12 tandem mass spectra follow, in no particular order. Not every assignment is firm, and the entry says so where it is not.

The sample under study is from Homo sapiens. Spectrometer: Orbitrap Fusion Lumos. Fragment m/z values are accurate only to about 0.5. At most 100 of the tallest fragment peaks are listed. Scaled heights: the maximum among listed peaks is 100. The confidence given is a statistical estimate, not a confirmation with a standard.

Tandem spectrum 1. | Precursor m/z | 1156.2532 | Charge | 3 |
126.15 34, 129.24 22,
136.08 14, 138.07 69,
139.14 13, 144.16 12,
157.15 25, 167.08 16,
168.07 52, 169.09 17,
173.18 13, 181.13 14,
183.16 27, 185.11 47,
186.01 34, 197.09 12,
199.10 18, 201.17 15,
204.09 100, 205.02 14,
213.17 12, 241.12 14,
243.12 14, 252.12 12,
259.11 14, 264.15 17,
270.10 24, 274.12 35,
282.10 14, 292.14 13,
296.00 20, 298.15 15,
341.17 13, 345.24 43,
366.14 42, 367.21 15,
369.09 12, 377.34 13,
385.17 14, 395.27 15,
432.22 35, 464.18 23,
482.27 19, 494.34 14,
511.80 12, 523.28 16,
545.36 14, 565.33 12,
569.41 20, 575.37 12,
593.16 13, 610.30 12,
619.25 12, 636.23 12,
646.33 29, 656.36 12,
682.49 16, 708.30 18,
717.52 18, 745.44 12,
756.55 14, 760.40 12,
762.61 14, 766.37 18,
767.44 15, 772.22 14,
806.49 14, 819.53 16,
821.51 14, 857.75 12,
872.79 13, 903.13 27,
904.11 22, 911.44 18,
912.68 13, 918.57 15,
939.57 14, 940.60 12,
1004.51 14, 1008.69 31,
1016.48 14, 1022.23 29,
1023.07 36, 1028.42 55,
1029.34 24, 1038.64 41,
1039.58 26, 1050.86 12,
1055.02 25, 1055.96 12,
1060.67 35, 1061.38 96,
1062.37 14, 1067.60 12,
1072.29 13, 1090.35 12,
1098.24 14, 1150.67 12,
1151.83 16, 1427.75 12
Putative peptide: unknown

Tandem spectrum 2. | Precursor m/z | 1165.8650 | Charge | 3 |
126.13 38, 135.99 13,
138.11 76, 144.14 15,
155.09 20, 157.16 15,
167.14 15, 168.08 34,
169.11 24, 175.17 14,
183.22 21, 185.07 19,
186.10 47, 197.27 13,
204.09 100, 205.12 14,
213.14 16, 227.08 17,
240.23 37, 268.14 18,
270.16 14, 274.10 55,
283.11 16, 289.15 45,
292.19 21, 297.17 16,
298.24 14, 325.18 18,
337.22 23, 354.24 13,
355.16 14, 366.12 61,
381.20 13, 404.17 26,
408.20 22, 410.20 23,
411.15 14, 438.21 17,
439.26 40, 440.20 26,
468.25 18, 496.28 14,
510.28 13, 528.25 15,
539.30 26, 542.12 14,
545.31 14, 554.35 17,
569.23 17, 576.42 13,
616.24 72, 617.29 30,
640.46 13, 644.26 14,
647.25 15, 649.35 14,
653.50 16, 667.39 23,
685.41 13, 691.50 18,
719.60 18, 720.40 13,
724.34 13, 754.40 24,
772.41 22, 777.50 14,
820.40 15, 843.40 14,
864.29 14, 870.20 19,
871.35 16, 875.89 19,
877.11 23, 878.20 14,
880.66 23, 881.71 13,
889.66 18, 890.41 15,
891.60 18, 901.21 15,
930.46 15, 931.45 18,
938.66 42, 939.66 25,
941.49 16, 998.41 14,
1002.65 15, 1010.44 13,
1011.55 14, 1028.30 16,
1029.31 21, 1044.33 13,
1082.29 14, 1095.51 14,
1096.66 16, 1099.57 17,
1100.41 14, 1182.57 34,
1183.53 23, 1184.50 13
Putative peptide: SPPWAGAGGTGAGDPILDPGLGLGPGQASASS[Phospho]PDDGGR, 0.90 or SPPWAGAGGTGAGDPILDPGLGLGPGQASAS[Phospho]SPDDGGR, 0.10
The doubt is over which residue is modified.
Modified residues: phosphorylation on S32 | Residues whose order the peaks leave open: S1-P2, P3-W4, G6-A7, G9-D14, P15-D18, P19-G24, P25-Q27, A30-S32, P33-D34
Peak identities (top candidate):
  175.17 y1
  289.15 y3
  404.17 y4
  616.24 y6
  941.49 y9
  1028.30 y10
  1099.57 y11
  691.50 y14²⁺
  938.66 y20²⁺
  185.07 b2
  468.25 b4
  539.30 b5
  667.39 b7
  724.34 b8
  1182.57 b14
  685.41 y7-H3PO4
  772.41 y8-H3PO4
  843.40 y9-H3PO4
  930.46 y10-H3PO4
  167.14 b2-H2O
  649.35 b7-H2O
  157.16 a2 or y1-H2O
  1010.44 b12 or y10-H2O
  617.29 y6 iso1
  1100.41 y11 iso1
  1183.53 b14 iso1

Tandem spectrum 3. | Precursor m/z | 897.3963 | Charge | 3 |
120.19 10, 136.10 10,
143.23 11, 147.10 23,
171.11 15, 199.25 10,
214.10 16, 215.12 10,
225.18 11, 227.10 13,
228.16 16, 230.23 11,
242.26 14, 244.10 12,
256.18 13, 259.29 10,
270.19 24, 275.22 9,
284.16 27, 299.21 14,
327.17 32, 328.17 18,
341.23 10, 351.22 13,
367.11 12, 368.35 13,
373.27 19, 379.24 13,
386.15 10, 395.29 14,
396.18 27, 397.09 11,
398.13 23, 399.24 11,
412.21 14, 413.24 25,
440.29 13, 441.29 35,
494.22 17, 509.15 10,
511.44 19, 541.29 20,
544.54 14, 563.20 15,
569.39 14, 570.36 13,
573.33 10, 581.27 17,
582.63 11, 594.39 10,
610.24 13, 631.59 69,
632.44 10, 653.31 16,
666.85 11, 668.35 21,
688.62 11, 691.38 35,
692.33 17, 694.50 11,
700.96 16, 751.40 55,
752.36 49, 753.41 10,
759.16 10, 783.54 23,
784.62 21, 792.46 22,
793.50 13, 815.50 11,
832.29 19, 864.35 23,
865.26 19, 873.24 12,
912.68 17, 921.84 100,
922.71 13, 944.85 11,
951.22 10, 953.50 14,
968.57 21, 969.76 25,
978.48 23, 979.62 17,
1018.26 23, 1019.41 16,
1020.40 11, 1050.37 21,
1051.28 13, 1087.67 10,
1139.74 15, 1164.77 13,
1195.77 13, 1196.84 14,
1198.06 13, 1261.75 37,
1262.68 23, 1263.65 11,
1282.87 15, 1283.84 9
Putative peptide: S[Phospho]GSLS[Phospho]PC[Carbamidomethyl]PPGDTLPWNLPLHEQK, 0.45 or SGS[Phospho]LS[Phospho]PC[Carbamidomethyl]PPGDTLPWNLPLHEQK, 0.45 or SGSLS[Phospho]PC[Carbamidomethyl]PPGDT[Phospho]LPWNLPLHEQK, 0.05
The doubt is over which residue is modified.
Peak identities (top candidate):
  147.10 y1
  275.22 y2
  541.29 y4
  751.40 y6
  978.48 y8
  1261.75 y10
  631.59 y10²⁺
  873.24 y15²⁺
  386.15 y3-H2O
  214.10 b3-H3PO4
  327.17 b4-H3PO4
  494.22 b5-H3PO4
  921.84 y16²⁺ or b17-H3PO4²⁺
  979.62 y8 iso1
  1262.68 y10 iso1

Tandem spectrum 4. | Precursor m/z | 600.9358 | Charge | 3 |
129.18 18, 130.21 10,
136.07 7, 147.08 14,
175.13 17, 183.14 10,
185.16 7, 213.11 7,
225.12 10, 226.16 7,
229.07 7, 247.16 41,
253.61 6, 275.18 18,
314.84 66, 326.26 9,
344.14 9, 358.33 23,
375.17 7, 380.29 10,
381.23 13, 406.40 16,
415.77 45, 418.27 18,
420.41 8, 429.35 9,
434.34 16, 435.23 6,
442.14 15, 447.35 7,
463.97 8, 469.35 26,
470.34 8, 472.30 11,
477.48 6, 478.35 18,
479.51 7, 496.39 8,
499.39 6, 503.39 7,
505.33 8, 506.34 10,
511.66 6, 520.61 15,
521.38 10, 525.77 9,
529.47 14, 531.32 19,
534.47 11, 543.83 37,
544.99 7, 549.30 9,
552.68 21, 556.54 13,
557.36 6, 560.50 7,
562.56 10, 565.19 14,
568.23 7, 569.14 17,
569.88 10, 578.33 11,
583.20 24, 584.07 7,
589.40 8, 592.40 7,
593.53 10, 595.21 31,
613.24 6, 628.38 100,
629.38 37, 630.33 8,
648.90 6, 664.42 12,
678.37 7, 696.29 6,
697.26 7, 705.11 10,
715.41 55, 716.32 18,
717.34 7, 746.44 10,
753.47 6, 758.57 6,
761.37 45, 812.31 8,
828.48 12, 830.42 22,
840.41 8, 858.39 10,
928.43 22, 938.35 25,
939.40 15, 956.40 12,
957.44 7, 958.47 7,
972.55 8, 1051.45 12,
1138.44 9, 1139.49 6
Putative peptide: QPS[Phospho]PSHDGSLSPLQDR, 0.90 or QPSPS[Phospho]HDGSLSPLQDR, 0.05
The doubt is over which residue is modified.
Modified residues: phosphorylation on S3 | Residues whose order the peaks leave open: Q1-S3, P4-D7, G8-S9, Q14-D15
Peak identities (top candidate):
  175.13 y1
  418.27 y3
  531.32 y4
  628.38 y5
  314.84 y5²⁺
  715.41 y6
  828.48 y7
  972.55 y9
  705.11 y13²⁺
  543.83 b10²⁺
  375.17 b3-H2O
  812.31 b7-NH3
  578.33 b11-H2O²⁺
  595.21 precursor-H2O³⁺
  629.38 y5 iso1
  716.32 y6 iso1

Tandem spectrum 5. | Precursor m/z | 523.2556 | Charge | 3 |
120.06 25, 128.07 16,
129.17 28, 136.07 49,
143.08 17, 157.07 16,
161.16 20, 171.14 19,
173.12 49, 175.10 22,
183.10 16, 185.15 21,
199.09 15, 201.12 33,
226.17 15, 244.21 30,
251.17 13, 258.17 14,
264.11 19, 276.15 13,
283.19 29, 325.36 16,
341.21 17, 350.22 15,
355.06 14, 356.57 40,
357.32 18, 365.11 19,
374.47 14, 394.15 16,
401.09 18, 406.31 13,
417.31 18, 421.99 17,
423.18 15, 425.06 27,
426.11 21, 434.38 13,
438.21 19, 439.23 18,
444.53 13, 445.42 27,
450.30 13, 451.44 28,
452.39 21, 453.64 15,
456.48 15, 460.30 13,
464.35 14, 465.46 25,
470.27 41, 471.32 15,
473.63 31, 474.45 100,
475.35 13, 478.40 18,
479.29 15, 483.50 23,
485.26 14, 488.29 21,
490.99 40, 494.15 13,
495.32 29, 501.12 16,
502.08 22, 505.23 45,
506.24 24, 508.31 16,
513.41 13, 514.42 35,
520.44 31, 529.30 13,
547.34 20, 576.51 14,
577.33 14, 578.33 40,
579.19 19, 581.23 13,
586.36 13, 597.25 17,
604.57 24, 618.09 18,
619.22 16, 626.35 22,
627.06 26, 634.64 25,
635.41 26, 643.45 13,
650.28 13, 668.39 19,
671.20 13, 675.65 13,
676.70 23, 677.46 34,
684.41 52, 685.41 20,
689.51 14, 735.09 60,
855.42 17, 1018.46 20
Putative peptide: VTVLHYSGNVSS[Phospho]PK, 0.90 or VTVLHYSGNVS[Phospho]SPK, 0.05
The doubt is over which residue is modified.
Modified residues: phosphorylation on S12 | Residues whose order the peaks leave open: V3-L4, S7-N9, V10-S12, P13-K14
Peak identities (top candidate):
  244.21 y2
  597.25 y5
  855.42 y8
  1018.46 y9
  578.33 y10²⁺
  684.41 y12²⁺
  735.09 y13²⁺
  201.12 b2
  183.10 b2-H2O
  173.12 a2
  490.99 precursor-H3PO4³⁺
  136.07 imm(Y)

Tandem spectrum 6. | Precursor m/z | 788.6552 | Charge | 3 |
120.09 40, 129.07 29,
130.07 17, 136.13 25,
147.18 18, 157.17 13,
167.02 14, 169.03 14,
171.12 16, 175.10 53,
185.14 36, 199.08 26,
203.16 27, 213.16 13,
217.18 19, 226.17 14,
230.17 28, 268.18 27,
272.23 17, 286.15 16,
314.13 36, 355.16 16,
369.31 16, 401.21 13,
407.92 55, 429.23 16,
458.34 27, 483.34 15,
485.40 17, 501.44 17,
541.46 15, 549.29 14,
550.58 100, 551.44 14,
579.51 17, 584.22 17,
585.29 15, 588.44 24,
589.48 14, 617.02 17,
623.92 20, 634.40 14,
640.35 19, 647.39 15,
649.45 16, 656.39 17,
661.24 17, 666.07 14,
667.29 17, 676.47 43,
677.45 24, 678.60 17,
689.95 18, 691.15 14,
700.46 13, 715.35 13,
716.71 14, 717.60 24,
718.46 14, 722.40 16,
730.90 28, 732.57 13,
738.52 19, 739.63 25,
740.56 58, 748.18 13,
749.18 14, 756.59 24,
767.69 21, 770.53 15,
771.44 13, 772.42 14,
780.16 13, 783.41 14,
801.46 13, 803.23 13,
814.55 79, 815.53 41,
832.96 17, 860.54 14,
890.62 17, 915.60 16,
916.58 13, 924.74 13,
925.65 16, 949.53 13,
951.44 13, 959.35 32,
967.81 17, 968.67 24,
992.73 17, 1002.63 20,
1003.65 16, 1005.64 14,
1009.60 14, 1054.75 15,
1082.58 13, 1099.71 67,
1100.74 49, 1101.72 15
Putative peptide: DSESS[Phospho]NDDTSFPSTPEGIKDR, 0.35 or DSESSNDDT[Phospho]SFPSTPEGIKDR, 0.25 or DSES[Phospho]SNDDTSFPSTPEGIKDR, 0.25 or DS[Phospho]ESSNDDTSFPSTPEGIKDR, 0.05
The doubt is over which residue is modified.
Peak identities (top candidate):
  588.44 y5
  717.60 y6
  814.55 y7
  407.92 y7²⁺
  915.60 y8
  1002.63 y9
  1099.71 y10
  550.58 y10²⁺
  623.92 y11²⁺
  832.96 y15²⁺
  203.16 b2
  185.14 b2-H2O
  314.13 b3-H2O
  676.47 b13-H3PO4²⁺
  175.10 y1 or a2
  401.21 b4-H2O or y3-NH3
  700.46 y6-NH3 or b6
  120.09 imm(F)
  718.46 y6 iso1
  815.53 y7 iso1
  1003.65 y9 iso1
  1100.74 y10 iso1

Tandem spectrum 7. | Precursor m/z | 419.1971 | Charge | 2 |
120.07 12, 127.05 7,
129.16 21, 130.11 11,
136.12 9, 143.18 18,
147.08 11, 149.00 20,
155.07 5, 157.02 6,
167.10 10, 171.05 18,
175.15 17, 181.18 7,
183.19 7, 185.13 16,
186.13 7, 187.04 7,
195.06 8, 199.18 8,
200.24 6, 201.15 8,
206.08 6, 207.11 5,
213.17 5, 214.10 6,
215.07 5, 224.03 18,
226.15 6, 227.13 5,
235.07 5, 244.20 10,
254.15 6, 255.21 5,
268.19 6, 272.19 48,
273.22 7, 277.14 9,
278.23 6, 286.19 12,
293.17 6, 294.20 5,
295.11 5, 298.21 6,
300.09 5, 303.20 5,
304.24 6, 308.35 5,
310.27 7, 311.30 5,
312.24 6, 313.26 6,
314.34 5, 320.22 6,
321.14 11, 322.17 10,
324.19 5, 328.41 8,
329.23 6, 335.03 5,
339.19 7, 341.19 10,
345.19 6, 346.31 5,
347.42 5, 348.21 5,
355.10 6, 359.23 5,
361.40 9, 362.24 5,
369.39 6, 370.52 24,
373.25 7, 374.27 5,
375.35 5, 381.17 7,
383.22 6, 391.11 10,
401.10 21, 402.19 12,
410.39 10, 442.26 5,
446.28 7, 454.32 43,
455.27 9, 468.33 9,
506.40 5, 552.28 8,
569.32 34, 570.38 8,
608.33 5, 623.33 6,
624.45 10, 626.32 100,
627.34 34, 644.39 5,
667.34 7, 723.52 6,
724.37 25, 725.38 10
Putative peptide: LGDLS[Phospho]PR, 0.99
Modified residues: phosphorylation on S5 | Residues whose order the peaks leave open: L4-S5
Peak identities:
  175.15 y1
  272.19 y2
  552.28 y4
  667.34 y5
  724.37 y6
  171.05 b2
  286.19 b3
  254.15 y2-H2O
  341.19 y3-H3PO4
  454.32 y4-H3PO4
  569.32 y5-H3PO4
  626.32 y6-H3PO4
  268.19 b3-H2O
  468.33 b5-H3PO4
  143.18 a2
  370.52 precursor-H3PO4²⁺
  410.39 precursor-H2O²⁺
  455.27 y4-H3PO4 iso1
  570.38 y5-H3PO4 iso1
  627.34 y6-H3PO4 iso1
  725.38 y6 iso1

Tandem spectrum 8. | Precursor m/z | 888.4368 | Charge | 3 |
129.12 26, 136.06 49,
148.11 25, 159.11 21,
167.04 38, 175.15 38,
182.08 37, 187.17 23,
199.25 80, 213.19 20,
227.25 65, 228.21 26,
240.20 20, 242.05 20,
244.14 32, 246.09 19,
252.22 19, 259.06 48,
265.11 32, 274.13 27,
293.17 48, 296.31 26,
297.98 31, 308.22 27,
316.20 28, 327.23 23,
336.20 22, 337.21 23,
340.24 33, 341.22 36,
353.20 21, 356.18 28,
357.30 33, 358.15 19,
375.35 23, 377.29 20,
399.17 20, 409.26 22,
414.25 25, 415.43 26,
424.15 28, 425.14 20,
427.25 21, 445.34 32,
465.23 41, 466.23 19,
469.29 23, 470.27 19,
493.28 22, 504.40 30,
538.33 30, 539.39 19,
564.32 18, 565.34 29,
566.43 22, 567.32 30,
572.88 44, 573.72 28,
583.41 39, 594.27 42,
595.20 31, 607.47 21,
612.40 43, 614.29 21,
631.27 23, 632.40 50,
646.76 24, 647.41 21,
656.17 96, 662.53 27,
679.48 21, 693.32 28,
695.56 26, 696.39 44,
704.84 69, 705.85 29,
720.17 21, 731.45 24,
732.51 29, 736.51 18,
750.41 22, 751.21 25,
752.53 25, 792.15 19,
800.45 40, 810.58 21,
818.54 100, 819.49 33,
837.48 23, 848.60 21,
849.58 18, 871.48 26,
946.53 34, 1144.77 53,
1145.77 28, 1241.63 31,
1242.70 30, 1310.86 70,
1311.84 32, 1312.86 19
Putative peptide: ILLENLGEASSQPS[Phospho]PTQSVQETVR, 0.98
Modified residues: phosphorylation on S14 | Residues whose order the peaks leave open: G7-Q12, P13-S14, P15-T16
Peak identities:
  175.15 y1
  274.13 y2
  375.35 y3
  504.40 y4
  632.40 y5
  731.45 y6
  818.54 y7
  946.53 y8
  1144.77 y10
  572.88 y10²⁺
  704.84 y12²⁺
  227.25 b2
  340.24 b3
  469.29 b4
  583.41 b5
  696.39 b6
  607.47 y11-H3PO4²⁺
  720.17 y13-H3PO4²⁺
  679.48 b6-NH3
  736.51 b7-NH3
  810.58 b16-H3PO4²⁺
  199.25 a2
  819.49 y7 iso1
  1145.77 y10 iso1

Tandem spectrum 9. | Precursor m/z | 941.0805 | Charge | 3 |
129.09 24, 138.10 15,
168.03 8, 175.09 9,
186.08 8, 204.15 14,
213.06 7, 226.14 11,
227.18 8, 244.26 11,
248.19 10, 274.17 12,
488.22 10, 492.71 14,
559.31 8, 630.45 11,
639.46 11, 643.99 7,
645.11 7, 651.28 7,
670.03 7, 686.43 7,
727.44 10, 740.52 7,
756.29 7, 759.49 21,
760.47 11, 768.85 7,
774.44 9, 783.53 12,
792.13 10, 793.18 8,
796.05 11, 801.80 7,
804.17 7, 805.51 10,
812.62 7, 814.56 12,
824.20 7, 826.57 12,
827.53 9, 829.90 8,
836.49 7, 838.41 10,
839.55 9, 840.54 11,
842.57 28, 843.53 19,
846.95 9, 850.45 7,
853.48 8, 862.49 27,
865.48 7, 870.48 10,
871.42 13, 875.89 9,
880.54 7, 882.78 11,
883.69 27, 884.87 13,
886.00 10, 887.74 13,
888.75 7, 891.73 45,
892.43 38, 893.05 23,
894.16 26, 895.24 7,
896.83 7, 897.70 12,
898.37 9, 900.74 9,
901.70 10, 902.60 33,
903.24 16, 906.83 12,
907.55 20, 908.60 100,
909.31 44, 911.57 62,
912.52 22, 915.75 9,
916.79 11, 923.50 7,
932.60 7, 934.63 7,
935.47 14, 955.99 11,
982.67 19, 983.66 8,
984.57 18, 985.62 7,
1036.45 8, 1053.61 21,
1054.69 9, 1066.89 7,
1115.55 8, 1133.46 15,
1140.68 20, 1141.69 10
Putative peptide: SRDESASETST[Phospho]PSEHSAAPSPQVEVR, 0.50 or SRDESASETS[Phospho]TPSEHSAAPSPQVEVR, 0.15 or SRDESASET[Phospho]STPSEHSAAPSPQVEVR, 0.10 or SRDES[Phospho]ASETSTPSEHSAAPSPQVEVR, 0.05 or another sequence or form, 0.20
The doubt is over which residue is modified.
Peak identities (top candidate):
  175.09 y1
  274.17 y2
  630.45 y5
  727.44 y6
  814.56 y7
  911.57 y8
  982.67 y9
  1053.61 y10
  1140.68 y11
  639.46 y12²⁺
  796.05 y15²⁺
  244.26 b2
  488.22 b4
  862.49 b8
  1133.46 b11-H3PO4
  871.42 b17-H3PO4²⁺
  908.60 precursor-H3PO4³⁺
  912.52 y8 iso1
  983.66 y9 iso1
  1054.69 y10 iso1
  1141.69 y11 iso1

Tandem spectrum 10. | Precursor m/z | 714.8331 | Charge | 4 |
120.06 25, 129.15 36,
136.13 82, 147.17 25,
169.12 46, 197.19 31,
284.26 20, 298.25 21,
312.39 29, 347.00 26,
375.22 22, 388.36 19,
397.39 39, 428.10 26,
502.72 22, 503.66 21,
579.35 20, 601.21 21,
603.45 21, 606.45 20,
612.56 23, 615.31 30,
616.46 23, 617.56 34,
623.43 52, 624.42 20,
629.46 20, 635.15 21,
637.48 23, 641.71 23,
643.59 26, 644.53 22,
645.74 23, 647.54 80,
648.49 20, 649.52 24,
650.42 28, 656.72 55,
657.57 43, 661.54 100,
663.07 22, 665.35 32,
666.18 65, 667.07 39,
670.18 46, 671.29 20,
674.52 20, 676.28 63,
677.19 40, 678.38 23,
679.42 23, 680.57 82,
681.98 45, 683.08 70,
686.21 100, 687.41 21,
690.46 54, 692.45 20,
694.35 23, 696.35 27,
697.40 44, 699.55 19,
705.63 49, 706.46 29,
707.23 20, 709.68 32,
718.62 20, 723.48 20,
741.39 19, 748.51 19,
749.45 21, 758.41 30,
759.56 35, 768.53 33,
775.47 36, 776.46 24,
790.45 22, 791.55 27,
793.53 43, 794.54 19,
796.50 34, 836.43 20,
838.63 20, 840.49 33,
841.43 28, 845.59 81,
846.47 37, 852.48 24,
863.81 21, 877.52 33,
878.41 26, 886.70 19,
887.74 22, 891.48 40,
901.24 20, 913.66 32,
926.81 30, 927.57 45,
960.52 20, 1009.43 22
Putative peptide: VPAEGSEGLPESHSGTPGYLTS[Phospho]PELHK, 0.98
Modified residues: phosphorylation on S22 | Residues whose order the peaks leave open: V1-P2, A3-E7, G8-L9, E11-S12, H13-T16, P17-G18, Y19-L20, P23-E24
Peak identities:
  147.17 y1
  284.26 y2
  397.39 y3
  623.43 y5
  312.39 y5²⁺
  790.45 y6
  891.48 y7
  852.48 y15²⁺
  960.52 y17²⁺
  197.19 b2
  670.18 b7
  840.49 b9
  768.53 b16²⁺
  845.59 b18²⁺
  129.15 y1-H2O
  692.45 y6-H3PO4
  793.53 y7-H3PO4
  169.12 a2
  690.46 precursor-H3PO4⁴⁺
  136.13 imm(Y)
  624.42 y5 iso1
  671.29 b7 iso1
  794.54 y7-H3PO4 iso1

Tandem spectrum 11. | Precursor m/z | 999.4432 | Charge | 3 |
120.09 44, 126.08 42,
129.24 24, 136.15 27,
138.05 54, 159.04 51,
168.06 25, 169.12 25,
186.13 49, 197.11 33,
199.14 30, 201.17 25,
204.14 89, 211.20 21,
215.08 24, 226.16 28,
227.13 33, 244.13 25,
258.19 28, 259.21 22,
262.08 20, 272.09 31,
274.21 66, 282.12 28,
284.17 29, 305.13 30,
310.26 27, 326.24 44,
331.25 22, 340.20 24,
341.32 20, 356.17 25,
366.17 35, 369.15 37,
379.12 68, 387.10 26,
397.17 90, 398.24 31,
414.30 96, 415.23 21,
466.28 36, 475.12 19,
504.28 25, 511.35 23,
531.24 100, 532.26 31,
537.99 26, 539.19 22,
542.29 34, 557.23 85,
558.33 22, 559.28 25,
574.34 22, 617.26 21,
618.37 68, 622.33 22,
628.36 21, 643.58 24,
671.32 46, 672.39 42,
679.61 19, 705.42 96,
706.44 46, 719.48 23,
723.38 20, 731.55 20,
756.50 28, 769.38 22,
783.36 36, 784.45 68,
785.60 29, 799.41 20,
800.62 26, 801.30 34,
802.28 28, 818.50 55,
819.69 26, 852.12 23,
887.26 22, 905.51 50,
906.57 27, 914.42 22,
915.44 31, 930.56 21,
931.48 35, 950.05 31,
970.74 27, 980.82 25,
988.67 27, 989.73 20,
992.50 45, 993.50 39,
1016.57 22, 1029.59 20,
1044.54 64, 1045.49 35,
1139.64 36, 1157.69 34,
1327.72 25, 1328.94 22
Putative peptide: TPT[Phospho]FLEIWNDSVDGDSFSSLSSPETGK, 0.35 or TPTFLEIWNDSVDGDS[Phospho]FSSLSSPETGK, 0.35 or T[Phospho]PTFLEIWNDSVDGDSFSSLSSPETGK, 0.15 or TPTFLEIWNDS[Phospho]VDGDSFSSLSSPETGK, 0.10
The doubt is over which residue is modified.
Peak identities (top candidate):
  204.14 y2
  305.13 y3
  531.24 y5
  618.37 y6
  705.42 y7
  818.50 y8
  905.51 y9
  992.50 y10
  1139.64 y11
  671.32 y13²⁺
  199.14 b2
  769.38 b6
  186.13 y2-H2O
  282.12 b3-H3PO4
  622.33 b5-H2O
  784.45 b7-H3PO4
  120.09 imm(F)
  159.04 imm(W)
  532.26 y5 iso1
  706.44 y7 iso1
  785.60 b7-H3PO4 iso1
  819.69 y8 iso1
  906.57 y9 iso1

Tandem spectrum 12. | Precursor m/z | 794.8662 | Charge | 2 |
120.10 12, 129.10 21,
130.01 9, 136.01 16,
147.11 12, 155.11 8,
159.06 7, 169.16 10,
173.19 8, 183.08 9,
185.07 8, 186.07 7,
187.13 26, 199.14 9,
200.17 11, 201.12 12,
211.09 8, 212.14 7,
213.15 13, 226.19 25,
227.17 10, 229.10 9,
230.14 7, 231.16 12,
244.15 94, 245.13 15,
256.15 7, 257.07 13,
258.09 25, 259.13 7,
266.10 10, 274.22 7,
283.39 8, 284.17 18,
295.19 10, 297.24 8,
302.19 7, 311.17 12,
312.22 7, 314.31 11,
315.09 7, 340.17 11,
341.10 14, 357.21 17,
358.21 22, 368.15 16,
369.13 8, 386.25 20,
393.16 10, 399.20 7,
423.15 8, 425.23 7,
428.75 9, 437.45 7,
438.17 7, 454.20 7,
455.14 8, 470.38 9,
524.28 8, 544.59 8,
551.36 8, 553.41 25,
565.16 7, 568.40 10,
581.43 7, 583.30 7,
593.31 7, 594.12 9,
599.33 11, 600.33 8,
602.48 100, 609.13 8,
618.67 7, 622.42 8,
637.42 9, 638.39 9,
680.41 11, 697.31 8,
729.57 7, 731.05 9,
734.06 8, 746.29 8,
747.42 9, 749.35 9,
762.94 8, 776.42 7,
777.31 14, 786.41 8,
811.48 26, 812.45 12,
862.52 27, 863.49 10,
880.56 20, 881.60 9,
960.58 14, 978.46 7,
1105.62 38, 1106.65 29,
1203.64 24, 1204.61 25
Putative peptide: unassigned